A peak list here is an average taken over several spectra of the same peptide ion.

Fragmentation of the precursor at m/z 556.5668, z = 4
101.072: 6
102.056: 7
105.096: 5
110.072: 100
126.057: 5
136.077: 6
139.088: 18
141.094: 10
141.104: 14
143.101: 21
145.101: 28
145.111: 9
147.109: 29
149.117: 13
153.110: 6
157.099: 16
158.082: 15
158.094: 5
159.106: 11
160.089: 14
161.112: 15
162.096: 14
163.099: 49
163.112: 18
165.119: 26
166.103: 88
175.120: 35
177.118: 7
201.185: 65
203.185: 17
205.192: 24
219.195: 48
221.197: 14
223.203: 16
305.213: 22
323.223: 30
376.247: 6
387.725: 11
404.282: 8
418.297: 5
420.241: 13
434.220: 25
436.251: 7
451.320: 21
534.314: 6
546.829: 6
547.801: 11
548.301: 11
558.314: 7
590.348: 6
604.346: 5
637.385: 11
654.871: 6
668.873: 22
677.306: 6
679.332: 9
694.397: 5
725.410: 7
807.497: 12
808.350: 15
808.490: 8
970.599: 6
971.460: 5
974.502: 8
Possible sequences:
1. [iTRAQ8plex]-VHRPEGNLEIHGEK[iTRAQ8plex] (confidence 99%)
Calculated monoisotopic mass: 2222.2381 Da | Protein match: Probable pyridine nucleotide-disulfide oxidoreductase RclA (rclA, P77212) | Residues: 109-122 | Order not fixed by the main ion series: H2-N7, G12-E13
Fragment annotation: 451.32 -> y1 +K[iTRAQ8plex], 637.39 -> y3 +GE, 387.73 -> y4++ +H, 404.28 -> b1 +[iTRAQ8plex]-V, 547.80 -> b7++, 604.35 -> b8++ +L, 668.87 -> b9++ +E, 725.41 -> b10++ +I, 102.06 -> immonium E, 110.07 -> immonium H, 305.21 -> tag ion, 548.30 -> b7++ isotope

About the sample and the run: Taxonomy: Escherichia coli. Fragmentation technique: HCD.